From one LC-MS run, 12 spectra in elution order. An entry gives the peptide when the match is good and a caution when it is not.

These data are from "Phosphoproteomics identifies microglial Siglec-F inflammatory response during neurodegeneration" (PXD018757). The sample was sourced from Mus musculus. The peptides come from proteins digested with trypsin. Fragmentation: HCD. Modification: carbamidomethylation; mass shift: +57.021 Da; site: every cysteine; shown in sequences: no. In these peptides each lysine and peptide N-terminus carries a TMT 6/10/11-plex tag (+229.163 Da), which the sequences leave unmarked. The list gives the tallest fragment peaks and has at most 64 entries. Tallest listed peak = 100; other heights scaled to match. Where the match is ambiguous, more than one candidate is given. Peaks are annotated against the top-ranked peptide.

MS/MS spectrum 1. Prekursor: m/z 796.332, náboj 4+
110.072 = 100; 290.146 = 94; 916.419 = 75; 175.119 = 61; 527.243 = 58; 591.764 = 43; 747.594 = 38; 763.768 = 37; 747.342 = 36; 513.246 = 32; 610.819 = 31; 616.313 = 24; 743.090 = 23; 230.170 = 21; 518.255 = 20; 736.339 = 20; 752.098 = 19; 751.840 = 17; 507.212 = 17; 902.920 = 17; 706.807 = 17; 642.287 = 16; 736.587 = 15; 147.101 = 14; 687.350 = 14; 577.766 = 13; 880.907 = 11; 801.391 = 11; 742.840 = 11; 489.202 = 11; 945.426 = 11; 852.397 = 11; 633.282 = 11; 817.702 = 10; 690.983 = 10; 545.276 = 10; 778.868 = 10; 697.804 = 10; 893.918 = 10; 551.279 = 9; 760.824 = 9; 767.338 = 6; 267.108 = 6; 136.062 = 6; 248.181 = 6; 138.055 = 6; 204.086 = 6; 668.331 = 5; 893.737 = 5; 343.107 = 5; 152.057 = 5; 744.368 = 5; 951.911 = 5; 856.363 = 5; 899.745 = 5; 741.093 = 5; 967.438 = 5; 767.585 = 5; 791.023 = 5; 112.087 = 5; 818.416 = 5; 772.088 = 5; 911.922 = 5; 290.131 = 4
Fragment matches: 110.072 imm H; 112.087 imm R-NH3; 175.119 y1; 230.170 intact tag; 267.108 int. HE; 290.146 y2; 518.255 y4; 527.243 b9++; 545.276 b3; 591.764 b10++; 610.819 y8++; 616.313 b4; 633.282 y5; 642.287 b11++; 668.331 y9++; 687.350 b5; 697.804 b12-H2O++; 706.807 b12++; 744.368 b6; 801.391 b7; 916.419 b8; 951.911 y14-H3PO4++
Leading candidate: EGEAAGGDHETES(ph)TS(ph)DKETDIDDR - 0.50; else EGEAAGGDHETEST(ph)S(ph)DKETDIDDR - 0.30; else EGEAAGGDHETES(ph)T(ph)SDKETDIDDR - 0.15
Organism: Mus musculus

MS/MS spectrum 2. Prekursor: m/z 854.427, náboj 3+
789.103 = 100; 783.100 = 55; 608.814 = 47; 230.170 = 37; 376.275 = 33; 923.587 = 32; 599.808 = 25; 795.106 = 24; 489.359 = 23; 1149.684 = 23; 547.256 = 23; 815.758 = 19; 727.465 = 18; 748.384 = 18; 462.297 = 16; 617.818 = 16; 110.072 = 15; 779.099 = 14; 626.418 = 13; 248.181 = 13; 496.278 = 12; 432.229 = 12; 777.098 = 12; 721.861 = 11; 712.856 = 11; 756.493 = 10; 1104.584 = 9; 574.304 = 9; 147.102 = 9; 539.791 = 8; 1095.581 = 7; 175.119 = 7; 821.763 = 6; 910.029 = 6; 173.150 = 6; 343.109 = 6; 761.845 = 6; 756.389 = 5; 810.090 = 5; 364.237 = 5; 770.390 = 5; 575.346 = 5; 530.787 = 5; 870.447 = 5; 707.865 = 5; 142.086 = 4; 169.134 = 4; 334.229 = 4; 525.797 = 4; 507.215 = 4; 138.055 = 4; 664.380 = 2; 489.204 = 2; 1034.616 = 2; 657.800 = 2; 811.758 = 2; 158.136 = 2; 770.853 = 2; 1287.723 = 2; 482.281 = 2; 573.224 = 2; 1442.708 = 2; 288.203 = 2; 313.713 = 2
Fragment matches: 110.072 imm H; 230.170 intact tag; 313.713 y3++; 364.237 y4++; 376.275 y1; 432.229 b2; 462.297 y6++; 489.359 y2; 496.278 b5++; 530.787 b6-H3PO4++; 547.256 b3; 574.304 b7-H3PO4++; 575.346 y8++; 626.418 y3; 657.800 b8-H3PO4++; 727.465 y4; 770.853 b10-H3PO4++; 821.763 precursor-H3PO4+++; 923.587 y6; 1034.616 y7-H2O; 1149.684 y8
Leading candidate: SDDSKS(ph)SS(ph)PEPVTHLK - 0.50; else SDDSKSS(ph)S(ph)PEPVTHLK - 0.40
Organism: Mus musculus

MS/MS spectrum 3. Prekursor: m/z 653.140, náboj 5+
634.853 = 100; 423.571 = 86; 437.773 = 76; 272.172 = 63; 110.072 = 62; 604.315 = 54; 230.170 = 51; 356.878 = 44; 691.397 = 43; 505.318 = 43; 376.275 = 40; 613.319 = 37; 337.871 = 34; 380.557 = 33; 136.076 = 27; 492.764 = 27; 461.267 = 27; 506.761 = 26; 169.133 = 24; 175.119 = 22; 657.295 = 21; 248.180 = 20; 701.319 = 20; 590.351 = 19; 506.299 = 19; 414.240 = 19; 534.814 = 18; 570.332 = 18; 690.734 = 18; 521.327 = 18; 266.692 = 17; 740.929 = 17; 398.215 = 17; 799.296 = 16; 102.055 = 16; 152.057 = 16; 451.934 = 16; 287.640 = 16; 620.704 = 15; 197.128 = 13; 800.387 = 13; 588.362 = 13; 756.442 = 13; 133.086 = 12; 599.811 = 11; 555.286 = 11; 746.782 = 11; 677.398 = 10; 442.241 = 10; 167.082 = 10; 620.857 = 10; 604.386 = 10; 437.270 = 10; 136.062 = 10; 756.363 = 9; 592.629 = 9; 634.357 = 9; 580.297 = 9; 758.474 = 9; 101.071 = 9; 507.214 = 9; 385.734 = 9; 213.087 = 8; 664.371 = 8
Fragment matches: 102.055 imm E; 110.072 imm H; 136.076 imm Y; 169.133 int. PV-CO; 175.119 y1; 197.128 int. PV; 230.170 intact tag; 272.172 y2; 337.871 b5+++; 356.878 b6+++; 380.557 b7+++; 423.571 b8+++; 437.773 b4++; 442.241 y4-H3PO4; 461.267 b9+++; 506.299 b5++; 521.327 int. YK; 534.814 b6++; 570.332 b7++; 634.853 b8++; 691.397 b9++; 701.319 y7-H3PO4; 740.929 b10++; 799.296 y7; 800.387 y8-H3PO4
Leading candidate: AKTDHGAEIVYKS(ph)PVVSGDTS(ph)PR - 0.65; else AKTDHGAEIVY(ph)KSPVVSGDTS(ph)PR - 0.20; else AKTDHGAEIVYKS(ph)PVVSGDT(ph)SPR - 0.10
Organism: Mus musculus

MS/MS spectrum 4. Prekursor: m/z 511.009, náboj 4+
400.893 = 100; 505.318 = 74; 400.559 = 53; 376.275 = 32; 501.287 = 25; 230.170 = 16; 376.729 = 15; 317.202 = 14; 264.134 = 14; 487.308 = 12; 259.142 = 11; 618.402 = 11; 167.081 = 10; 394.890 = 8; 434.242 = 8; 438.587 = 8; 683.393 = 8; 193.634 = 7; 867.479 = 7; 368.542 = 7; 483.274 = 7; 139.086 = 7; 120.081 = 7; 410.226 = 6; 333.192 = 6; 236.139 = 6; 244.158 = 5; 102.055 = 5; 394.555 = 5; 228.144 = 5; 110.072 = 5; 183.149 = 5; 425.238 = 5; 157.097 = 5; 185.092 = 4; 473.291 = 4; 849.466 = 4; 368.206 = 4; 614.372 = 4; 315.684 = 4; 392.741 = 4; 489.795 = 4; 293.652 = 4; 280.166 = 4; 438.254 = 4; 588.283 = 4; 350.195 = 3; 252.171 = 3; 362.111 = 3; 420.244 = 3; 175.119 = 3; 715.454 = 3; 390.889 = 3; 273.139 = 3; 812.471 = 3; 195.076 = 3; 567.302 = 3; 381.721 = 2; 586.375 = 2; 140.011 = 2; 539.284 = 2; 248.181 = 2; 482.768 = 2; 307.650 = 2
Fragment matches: 102.055 imm E; 230.170 intact tag; 244.158 y2-H2O++; 317.202 b1; 362.111 int. PPS(ph); 376.275 y1; 392.741 y5-H3PO4++; 473.291 a3; 483.274 b3-H2O; 487.308 y2-H2O; 489.795 y7-H3PO4++; 501.287 b3; 505.318 y2; 586.375 a4; 614.372 b4; 618.402 y3; 683.393 b5-H3PO4; 715.454 y4; 867.479 b7-H3PO4
Leading candidate: SPSLS(ph)PSPPS(ph)PIEK - 0.75; else SPSLSPS(ph)PPS(ph)PIEK - 0.20
Organism: Mus musculus

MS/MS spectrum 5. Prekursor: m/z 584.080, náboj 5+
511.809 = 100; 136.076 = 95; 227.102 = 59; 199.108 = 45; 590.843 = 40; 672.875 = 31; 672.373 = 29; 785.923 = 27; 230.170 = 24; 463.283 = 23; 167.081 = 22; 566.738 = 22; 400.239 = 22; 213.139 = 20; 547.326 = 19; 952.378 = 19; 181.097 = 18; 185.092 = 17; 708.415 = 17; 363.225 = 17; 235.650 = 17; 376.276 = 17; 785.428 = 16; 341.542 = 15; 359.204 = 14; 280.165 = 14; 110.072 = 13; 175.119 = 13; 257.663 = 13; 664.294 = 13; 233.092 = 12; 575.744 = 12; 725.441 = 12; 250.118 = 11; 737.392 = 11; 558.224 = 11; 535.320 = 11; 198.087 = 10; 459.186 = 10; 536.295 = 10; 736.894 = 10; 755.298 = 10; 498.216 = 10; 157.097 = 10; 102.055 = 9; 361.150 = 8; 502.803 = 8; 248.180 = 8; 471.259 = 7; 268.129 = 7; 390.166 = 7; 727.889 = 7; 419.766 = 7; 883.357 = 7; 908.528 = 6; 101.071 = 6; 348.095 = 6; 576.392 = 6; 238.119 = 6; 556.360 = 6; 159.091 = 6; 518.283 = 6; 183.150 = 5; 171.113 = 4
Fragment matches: 101.071 imm Q; 102.055 imm E; 136.076 imm Y; 157.097 int. PS-CO; 167.081 int. PS-H2O; 171.113 int. PT-CO; 175.119 y1; 181.097 int. PT-H2O; 185.092 int. PS; 199.108 int. PT; 227.102 int. PE; 230.170 intact tag; 341.542 y9+++; 359.204 y3; 363.225 y6++; 390.166 int. PEY; 400.239 b2-H3PO4; 419.766 y7++; 463.283 y8++; 498.216 b2; 502.803 y9-H2O++; 511.809 y9++; 547.326 y10++; 590.843 y11++; 672.373 y12++; 672.875 y12++ M+1; 708.415 y6-NH3; 725.441 y6; 727.889 y13-H2O++; 736.894 y13++; 737.392 y13++ M+1; 755.298 b4; 785.428 y14++; 785.923 y14++ M+1; 883.357 b5; 908.528 y8-NH3; 952.378 b6-H3PO4
Leading candidate: TS(ph)PCQS(ph)PTVPEYSAPSLPIRPSR - 0.75; else T(ph)SPCQS(ph)PTVPEYSAPSLPIRPSR - 0.20
Organism: Mus musculus

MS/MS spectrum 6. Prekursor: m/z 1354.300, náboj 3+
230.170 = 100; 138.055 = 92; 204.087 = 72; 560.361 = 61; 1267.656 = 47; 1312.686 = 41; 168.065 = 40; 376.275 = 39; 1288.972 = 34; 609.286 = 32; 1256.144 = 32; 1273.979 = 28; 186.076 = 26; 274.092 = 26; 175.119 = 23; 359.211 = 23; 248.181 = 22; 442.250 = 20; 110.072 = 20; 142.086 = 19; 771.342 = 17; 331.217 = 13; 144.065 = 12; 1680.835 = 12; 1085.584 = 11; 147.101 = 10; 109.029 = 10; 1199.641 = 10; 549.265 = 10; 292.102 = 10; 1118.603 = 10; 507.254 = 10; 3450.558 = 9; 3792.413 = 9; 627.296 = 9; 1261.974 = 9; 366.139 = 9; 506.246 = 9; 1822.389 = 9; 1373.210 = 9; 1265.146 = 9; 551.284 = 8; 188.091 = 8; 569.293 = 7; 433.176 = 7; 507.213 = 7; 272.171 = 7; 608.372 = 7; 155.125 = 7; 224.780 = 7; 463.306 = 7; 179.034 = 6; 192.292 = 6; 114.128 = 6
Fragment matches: 230.170 intact tag; 272.171 y3-NH3++; 331.217 a1; 359.211 b1; 376.275 y1; 442.250 b2-CH4SO; 463.306 y2; 506.246 b2; 551.284 y8-NH3++; 560.361 y3; 1085.584 y18++; 1118.603 y8; 1199.641 y20++; 1312.686 y22++
Leading candidate: EM(ox)PGS(ph)NIESS(ph)PEVEERPAVLSALDQSQSQPSK - 0.80; else EM(ox)PGS(ph)NIES(ph)SPEVEERPAVLSALDQSQSQPSK - 0.10
Organism: Mus musculus

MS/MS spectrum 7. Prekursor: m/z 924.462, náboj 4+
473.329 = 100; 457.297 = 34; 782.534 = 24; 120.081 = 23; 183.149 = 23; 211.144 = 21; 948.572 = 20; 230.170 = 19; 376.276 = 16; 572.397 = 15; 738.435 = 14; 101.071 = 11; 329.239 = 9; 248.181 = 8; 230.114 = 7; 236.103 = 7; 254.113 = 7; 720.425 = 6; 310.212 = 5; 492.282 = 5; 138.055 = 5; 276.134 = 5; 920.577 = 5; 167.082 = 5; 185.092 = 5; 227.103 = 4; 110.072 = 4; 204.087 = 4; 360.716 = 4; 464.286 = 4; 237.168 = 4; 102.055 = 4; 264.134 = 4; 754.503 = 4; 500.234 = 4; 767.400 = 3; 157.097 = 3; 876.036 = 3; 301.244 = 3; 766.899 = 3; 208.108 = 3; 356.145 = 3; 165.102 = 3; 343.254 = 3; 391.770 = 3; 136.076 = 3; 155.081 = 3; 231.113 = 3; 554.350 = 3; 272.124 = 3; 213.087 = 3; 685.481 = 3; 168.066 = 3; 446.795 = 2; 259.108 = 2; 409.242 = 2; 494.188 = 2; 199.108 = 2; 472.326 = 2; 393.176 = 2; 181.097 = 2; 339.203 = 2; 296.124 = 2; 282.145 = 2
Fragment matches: 101.071 imm Q; 102.055 imm E; 120.081 imm F; 157.097 int. PS-CO; 167.082 int. PS-H2O; 183.149 int. PL-CO; 185.092 int. PS; 199.108 int. PE-CO; 211.144 int. PL; 227.103 int. PE; 230.114 int. TQ; 230.170 intact tag; 237.168 y2++; 264.134 int. PPS-H2O; 276.134 int. QF; 282.145 int. PPS; 301.244 a1; 310.212 int. PIV; 329.239 b1; 339.203 int. QPI; 356.145 int. PEE; 376.276 y1; 391.770 y5++; 457.297 b2; 473.329 y2; 492.282 int. PPSPL; 554.350 b3; 572.397 y3; 685.481 y4; 720.425 b5-H2O; 738.435 b5; 782.534 y5; 920.577 a7; 948.572 b7
Leading candidate: VQPPSPLPS(ph)SIDSNSS(ph)PEEATQFQPIVPK - 0.15; else VQPPSPLPSS(ph)IDSNSS(ph)PEEATQFQPIVPK - 0.15; else VQPPSPLPSSIDSNS(ph)S(ph)PEEATQFQPIVPK - 0.10; else VQPPSPLPSSIDS(ph)NSS(ph)PEEATQFQPIVPK - 0.10

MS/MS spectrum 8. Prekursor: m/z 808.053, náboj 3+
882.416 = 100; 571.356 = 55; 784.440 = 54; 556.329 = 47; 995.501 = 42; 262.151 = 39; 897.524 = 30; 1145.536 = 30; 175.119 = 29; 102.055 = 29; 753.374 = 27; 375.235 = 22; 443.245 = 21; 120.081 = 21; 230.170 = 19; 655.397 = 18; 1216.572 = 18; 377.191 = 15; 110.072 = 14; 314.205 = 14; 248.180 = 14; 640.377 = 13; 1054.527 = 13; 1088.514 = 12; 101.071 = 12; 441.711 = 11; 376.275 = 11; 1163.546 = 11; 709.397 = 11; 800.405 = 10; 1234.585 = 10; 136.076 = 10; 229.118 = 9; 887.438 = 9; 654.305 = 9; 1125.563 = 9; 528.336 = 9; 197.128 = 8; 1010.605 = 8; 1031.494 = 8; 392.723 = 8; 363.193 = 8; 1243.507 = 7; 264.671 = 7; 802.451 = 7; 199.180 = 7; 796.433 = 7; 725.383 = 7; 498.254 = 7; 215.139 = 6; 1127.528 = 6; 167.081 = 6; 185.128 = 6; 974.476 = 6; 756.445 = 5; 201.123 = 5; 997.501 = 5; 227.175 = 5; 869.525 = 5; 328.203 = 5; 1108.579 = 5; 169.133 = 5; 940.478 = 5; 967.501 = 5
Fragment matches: 102.055 imm E; 169.133 int. PV-CO; 175.119 y1; 185.128 int. LA; 197.128 int. PV; 199.180 int. LL-CO; 201.123 int. LS; 227.175 int. LL; 229.118 int. VE; 230.170 intact tag; 262.151 y2; 375.235 y3; 443.245 b3-H3PO4; 556.329 b4-H3PO4; 571.356 y5; 640.377 y6-H3PO4; 654.305 b4; 655.397 b5-H3PO4; 725.383 a5; 753.374 b5; 784.440 b6-H3PO4; 800.405 y7-H3PO4; 882.416 b6; 887.438 y8-H3PO4; 897.524 b7-H3PO4; 967.501 a7; 974.476 y9-H3PO4; 995.501 b7; 1010.605 b8-H3PO4; 1031.494 y10-H3PO4; 1088.514 y11-H3PO4; 1108.579 b8; 1145.536 y12-H3PO4; 1216.572 y13-H3PO4; 1243.507 y12
Leading candidate: SGS(ph)IVELLAGGGSSCS(ph)PVLSR - 0.65; else S(ph)GSIVELLAGGGSSCS(ph)PVLSR - 0.30
Organism: Mus musculus

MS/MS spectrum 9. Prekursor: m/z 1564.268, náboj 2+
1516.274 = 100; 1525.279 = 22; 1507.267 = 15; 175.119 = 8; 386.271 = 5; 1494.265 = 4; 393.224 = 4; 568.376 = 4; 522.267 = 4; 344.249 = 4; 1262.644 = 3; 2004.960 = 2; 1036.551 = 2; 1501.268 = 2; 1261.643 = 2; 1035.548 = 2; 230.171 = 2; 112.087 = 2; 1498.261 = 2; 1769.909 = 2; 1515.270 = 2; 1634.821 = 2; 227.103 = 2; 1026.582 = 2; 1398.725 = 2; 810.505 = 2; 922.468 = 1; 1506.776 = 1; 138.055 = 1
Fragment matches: 112.087 imm R-NH3; 175.119 y1; 230.171 intact tag; 386.271 b1; 393.224 y3; 522.267 y4; 568.376 b3-H3PO4; 810.505 b5-H3PO4; 922.468 y8; 1026.582 b7-H3PO4; 1035.548 y9; 1036.551 y9 M+1; 1261.643 y11; 1262.644 y11 M+1; 1515.270 precursor-H3PO4++
Leading candidate: RLS(ph)LESEGANEGATAAPELSALEEAFR - 0.80; else RLSLES(ph)EGANEGATAAPELSALEEAFR - 0.05
Organism: Mus musculus

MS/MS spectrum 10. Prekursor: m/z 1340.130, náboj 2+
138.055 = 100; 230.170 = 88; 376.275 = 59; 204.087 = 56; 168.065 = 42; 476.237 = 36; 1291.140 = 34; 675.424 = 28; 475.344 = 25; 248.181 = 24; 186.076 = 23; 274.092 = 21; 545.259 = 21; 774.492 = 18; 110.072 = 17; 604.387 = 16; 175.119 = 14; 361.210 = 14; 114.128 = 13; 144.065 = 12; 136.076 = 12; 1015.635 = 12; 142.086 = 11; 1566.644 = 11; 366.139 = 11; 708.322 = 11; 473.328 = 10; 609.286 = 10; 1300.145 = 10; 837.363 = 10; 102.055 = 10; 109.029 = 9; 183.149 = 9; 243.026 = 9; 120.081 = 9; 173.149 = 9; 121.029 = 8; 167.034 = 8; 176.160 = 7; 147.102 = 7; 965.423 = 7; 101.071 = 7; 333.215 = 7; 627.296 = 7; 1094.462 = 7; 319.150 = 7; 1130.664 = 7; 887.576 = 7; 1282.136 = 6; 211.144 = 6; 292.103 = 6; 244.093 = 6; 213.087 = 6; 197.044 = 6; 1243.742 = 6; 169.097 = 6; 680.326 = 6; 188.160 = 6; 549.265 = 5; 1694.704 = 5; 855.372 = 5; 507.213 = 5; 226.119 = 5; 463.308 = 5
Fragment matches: 101.071 imm Q; 102.055 imm E; 136.076 imm Y; 230.170 intact tag; 333.215 a1; 361.210 b1; 376.275 y1; 475.344 y2; 476.237 b2; 545.259 b3-H3PO4; 604.387 y3; 675.424 y4; 708.322 b4-H3PO4; 774.492 y5; 837.363 b5-H3PO4; 887.576 y6; 965.423 b6-H3PO4; 1015.635 y7; 1094.462 b7-H3PO4; 1130.664 y8; 1243.742 y9; 1291.140 precursor-H3PO4++; 1566.644 b11-H3PO4; 1694.704 b12-H3PO4
Leading candidate: MDS(ph)YEQEEDIDQIVAEVK - 0.99
PTMs: phosphorylation on S3
Intensity explained: 46%
Organism: Mus musculus

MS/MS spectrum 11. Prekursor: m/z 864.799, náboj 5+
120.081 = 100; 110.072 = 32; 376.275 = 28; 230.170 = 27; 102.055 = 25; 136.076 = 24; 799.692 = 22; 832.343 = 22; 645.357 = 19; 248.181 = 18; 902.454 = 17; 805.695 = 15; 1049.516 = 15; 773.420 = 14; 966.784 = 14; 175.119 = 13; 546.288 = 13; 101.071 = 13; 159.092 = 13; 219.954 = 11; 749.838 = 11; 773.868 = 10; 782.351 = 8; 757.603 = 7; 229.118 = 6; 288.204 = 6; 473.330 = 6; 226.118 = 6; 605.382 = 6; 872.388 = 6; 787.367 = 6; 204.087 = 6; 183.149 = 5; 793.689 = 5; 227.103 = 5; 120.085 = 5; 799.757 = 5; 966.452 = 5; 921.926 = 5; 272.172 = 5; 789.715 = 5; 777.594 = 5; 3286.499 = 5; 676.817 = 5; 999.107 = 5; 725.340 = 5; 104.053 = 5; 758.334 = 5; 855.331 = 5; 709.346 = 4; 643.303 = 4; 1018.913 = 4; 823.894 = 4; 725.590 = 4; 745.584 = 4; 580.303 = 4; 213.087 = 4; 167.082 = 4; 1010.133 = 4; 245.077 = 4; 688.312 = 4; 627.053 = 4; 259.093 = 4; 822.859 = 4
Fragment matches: 101.071 imm Q; 102.055 imm E; 104.053 imm M; 110.072 imm H; 120.081 imm F; 175.119 y1; 229.118 int. EV; 230.170 intact tag; 245.077 int. DE; 259.093 int. EE; 288.204 y2; 546.288 y4; 580.303 b7-H3PO4++; 645.357 y5; 709.346 b9-H3PO4++; 758.334 b9++; 773.420 y6; 773.868 b10-H3PO4++; 822.859 b10++; 872.388 b11++; 902.454 y7; 921.926 b12++; 999.107 b21+++; 1049.516 y8
Leading candidate: S(ph)AKDSDDEEEVVHVDRDHFMDEFFEQVEEIR - 0.50; else SAKDS(ph)DDEEEVVHVDRDHFMDEFFEQVEEIR - 0.40
Organism: Mus musculus

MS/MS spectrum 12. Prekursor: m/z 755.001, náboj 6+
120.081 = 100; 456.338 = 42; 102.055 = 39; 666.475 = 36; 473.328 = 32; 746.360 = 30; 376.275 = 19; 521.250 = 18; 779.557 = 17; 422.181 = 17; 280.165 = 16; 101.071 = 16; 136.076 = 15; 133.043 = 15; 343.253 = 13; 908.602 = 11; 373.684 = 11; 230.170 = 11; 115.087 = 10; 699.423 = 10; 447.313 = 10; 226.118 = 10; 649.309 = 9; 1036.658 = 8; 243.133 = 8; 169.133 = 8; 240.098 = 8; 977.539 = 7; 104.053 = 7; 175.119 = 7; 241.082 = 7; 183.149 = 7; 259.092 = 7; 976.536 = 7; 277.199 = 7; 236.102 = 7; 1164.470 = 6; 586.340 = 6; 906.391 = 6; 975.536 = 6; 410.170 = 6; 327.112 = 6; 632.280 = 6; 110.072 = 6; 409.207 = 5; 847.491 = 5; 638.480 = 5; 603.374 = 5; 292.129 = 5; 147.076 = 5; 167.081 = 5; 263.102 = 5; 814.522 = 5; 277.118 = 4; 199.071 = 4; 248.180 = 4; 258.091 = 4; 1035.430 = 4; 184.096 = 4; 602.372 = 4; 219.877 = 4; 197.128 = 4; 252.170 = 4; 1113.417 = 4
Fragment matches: 101.071 imm Q; 102.055 imm E; 120.081 imm F; 133.043 imm C(cam); 169.133 int. PV-CO; 175.119 y1; 197.128 int. PV; 226.118 int. QP; 230.170 intact tag; 241.082 int. EE-H2O; 243.133 int. LE; 258.091 int. PC; 259.092 int. EE; 263.102 int. FD; 277.118 int. EF; 343.253 b1; 373.684 y6++; 410.170 int. FFD; 422.181 y3; 456.338 b2; 521.250 y4; 632.280 y5-NH3; 638.480 a4; 649.309 y5; 666.475 b4; 746.360 y6; 779.557 b5; 906.391 y7; 908.602 b6; 1035.430 y8; 1036.658 b7; 1164.470 y9
Leading candidate: LIPLLEQPVTEDDS(ph)EEEFFDAPCS(ph)PLEECPQVSCR - 0.45; else LIPLLEQPVT(ph)EDDSEEEFFDAPCS(ph)PLEECPQVSCR - 0.35; else LIPLLEQPVT(ph)EDDS(ph)EEEFFDAPCSPLEECPQVSCR - 0.10
Organism: Mus musculus